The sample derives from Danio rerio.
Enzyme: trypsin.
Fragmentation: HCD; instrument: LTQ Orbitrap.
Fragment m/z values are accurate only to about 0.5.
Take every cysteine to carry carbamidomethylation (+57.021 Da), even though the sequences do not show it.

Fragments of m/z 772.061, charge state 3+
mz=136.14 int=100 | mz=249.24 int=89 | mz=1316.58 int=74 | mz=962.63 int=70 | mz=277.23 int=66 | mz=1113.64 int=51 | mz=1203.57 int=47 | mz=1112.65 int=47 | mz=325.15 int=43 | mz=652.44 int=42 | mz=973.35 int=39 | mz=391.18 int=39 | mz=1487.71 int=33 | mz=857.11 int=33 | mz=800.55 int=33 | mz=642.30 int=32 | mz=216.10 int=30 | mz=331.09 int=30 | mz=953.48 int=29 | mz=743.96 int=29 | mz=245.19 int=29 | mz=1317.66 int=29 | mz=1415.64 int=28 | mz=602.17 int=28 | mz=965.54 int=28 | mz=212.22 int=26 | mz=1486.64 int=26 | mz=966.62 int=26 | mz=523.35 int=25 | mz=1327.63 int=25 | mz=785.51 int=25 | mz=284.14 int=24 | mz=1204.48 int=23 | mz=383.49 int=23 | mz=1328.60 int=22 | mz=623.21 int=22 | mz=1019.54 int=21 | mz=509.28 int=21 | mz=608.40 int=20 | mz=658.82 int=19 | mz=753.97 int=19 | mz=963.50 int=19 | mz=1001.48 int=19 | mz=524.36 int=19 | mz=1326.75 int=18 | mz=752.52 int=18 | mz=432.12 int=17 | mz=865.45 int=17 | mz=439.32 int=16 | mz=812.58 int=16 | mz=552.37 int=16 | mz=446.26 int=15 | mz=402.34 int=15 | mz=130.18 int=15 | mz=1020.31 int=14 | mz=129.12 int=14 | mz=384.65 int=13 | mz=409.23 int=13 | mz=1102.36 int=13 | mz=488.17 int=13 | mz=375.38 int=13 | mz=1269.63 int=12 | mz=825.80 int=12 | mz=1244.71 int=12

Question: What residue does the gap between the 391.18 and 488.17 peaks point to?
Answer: The spacing comes out at 96.99. That corresponds to proline (P), residue mass 97.05.

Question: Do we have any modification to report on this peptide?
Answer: Nope.

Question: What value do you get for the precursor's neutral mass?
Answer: Evaluating 3 × (m/z − 1.00728) gives 2313.161 Da.

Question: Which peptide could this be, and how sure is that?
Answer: YLNPNLLAVITESTDTHQER
Confidence: 99%

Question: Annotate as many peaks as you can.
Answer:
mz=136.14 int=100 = imm(Y) | mz=249.24 int=89 = a2 | mz=1316.58 int=74 = y11 | mz=962.63 int=70 = y17++ | mz=277.23 int=66 = b2 | mz=1113.64 int=51 = ? | mz=1203.57 int=47 = y10 | mz=1112.65 int=47 = ? | mz=325.15 int=43 = ? | mz=652.44 int=42 = ? | mz=973.35 int=39 = y8 | mz=391.18 int=39 = b3 | mz=1487.71 int=33 = ? | mz=857.11 int=33 = y15++ | mz=800.55 int=33 = y14++ | mz=642.30 int=32 = y17+++ | mz=216.10 int=30 = ? | mz=331.09 int=30 = ? | mz=953.48 int=29 = y17-H2O++ | mz=743.96 int=29 = y13++ | mz=245.19 int=29 = ? | mz=1317.66 int=29 = y11 13C | mz=1415.64 int=28 = y12 | mz=602.17 int=28 = b5 or y10++ | mz=965.54 int=28 = ? | mz=212.22 int=26 = ? | mz=1486.64 int=26 = y13 | mz=966.62 int=26 = ? | mz=523.35 int=25 = ? | mz=1327.63 int=25 = ? | mz=785.51 int=25 = y6 | mz=284.14 int=24 = ? | mz=1204.48 int=23 = y10 13C | mz=383.49 int=23 = ? | mz=1328.60 int=22 = ? | mz=623.21 int=22 = ? | mz=1019.54 int=21 = y18++ | mz=509.28 int=21 = ? | mz=608.40 int=20 = ? | mz=658.82 int=19 = y11++ | mz=753.97 int=19 = ? | mz=963.50 int=19 = ? | mz=1001.48 int=19 = ? | mz=524.36 int=19 = ? | mz=1326.75 int=18 = ? | mz=752.52 int=18 = ? | mz=432.12 int=17 = y3 | mz=865.45 int=17 = ? | mz=439.32 int=16 = ? | mz=812.58 int=16 = ? | mz=552.37 int=16 = ? | mz=446.26 int=15 = ? | mz=402.34 int=15 = ? | mz=130.18 int=15 = ? | mz=1020.31 int=14 = ? | mz=129.12 int=14 = ? | mz=384.65 int=13 = ? | mz=409.23 int=13 = ? | mz=1102.36 int=13 = y9 | mz=488.17 int=13 = b4 | mz=375.38 int=13 = ? | mz=1269.63 int=12 = ? | mz=825.80 int=12 = ? | mz=1244.71 int=12 = ?

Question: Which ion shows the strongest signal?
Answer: m/z 136.14, ion imm(Y), the immonium ion of tyrosine.